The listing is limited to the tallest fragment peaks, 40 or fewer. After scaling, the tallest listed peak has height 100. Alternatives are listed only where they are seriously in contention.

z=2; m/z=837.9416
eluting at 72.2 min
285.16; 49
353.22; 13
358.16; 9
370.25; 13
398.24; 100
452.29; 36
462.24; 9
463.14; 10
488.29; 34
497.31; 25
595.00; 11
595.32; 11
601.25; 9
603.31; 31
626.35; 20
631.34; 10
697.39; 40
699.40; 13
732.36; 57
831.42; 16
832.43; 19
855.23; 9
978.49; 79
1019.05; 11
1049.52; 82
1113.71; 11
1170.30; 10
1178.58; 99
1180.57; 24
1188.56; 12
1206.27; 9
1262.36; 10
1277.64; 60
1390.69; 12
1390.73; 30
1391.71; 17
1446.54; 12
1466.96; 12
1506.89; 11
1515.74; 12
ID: (+57.02)-LNLVEAFVEDAELR [medium]
Precursor neutral mass: 1673.869 Da
Fragment ions: 488.29 -> y4 | 603.31 -> y5 | 732.36 -> y6 | 831.42 -> y7 | 978.49 -> y8 | 1049.52 -> y9 | 1178.58 -> y10 | 1277.64 -> y11 | 1390.73 -> y12 | 285.16 -> b2 | 398.24 -> b3 | 497.31 -> b4 | 626.35 -> b5 | 697.39 -> b6 | 370.25 -> a3

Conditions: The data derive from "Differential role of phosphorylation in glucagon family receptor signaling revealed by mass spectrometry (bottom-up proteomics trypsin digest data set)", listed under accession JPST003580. Sample source (organism): Homo sapiens. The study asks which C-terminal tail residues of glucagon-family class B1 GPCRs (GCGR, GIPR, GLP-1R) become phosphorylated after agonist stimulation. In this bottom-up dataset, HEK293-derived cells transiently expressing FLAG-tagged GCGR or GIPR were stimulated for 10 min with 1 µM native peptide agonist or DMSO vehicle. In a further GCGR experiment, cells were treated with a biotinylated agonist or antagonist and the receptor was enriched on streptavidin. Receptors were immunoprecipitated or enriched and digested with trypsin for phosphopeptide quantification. Sample details: strain: FreeStyle 293-F; material: cells; treatment: vehicle (DMSO); time: 10 min. Peptides were produced with trypsin as the protease.